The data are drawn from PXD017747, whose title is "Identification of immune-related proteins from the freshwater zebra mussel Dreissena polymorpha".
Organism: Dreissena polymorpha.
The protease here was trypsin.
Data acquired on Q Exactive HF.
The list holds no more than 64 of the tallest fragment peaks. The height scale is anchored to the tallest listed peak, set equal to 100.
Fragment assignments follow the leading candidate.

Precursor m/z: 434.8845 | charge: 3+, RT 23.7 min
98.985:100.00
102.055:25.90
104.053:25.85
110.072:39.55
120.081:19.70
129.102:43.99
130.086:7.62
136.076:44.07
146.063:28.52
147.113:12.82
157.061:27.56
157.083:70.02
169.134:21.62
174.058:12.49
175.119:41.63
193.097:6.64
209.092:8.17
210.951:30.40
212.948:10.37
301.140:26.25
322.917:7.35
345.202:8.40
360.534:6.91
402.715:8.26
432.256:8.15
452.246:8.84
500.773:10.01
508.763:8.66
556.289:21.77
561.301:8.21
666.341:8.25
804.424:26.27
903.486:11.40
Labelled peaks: [(102.055, "immonium E"), (104.053, "immonium M"), (146.063, "a1+"), (174.058, "b1+"), (175.119, "y1+"), (345.202, "y5++"), (402.715, "y6++"), (432.256, "y3+"), (452.246, "y7++"), (500.773, "y8++"), (556.289, "y9-H2O++"), (561.301, "y4+"), (804.424, "y6+"), (903.486, "y7+")]
Proposed sequence: (ac)-MEPVDKEKER (prob. 0.99)
Modifications: acetylation on the N-terminus | Formula: C54H91N15O20S | Precursor mass error: +2.4 ppm | Explained intensity: 33% | Bonds covered: 8 of 9 | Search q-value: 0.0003 | Observed mass: 1301.632 Da | Residues whose order the peaks leave open: K8-E9